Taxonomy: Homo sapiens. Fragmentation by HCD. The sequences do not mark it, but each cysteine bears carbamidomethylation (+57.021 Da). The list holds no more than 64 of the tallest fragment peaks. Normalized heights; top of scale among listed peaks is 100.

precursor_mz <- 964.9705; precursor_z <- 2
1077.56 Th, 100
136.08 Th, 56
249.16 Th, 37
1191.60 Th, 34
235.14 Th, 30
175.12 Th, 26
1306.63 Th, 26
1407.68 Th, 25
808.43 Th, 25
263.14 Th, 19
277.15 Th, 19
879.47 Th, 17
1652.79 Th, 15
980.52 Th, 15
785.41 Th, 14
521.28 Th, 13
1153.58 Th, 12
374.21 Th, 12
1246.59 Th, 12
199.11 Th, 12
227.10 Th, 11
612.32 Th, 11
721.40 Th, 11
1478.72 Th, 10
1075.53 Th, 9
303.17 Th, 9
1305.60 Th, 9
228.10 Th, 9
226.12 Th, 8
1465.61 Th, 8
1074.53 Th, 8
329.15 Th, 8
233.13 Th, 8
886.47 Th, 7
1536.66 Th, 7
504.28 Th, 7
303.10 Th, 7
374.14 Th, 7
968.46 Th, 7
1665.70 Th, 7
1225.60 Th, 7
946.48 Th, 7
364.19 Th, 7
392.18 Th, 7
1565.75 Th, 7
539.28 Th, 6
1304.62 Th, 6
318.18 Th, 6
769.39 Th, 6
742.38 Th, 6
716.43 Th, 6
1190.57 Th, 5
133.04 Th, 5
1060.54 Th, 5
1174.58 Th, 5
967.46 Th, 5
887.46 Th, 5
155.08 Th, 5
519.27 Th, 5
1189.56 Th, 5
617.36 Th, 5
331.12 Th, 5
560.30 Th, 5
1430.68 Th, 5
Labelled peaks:
175.12	y1
303.17	y2
374.21	y3
521.28	y4
721.40	y6
808.43	y7
879.47	y8
980.52	y9
1077.56	y10
539.28	y10^2
1191.60	y11
1306.63	y12
1407.68	y13
1478.72	y14
1565.75	y15
1652.79	y16
277.15	b2
364.19	b3
1060.54	y10-17
1174.58	y11-17
249.16	a2
199.11	int. PT
331.12	int. TDN
136.08	imm. Y
Top candidate: YLSSATDNPTASSLFAQR
Reliability: confident, 99%
Precursor error: -0.6 ppm | Intensity explained: 60% | Backbone bonds with an ion: 15 of 17 | Taxon: Homo sapiens | Order not fixed by the main ion series: Y1-L2, S13-L14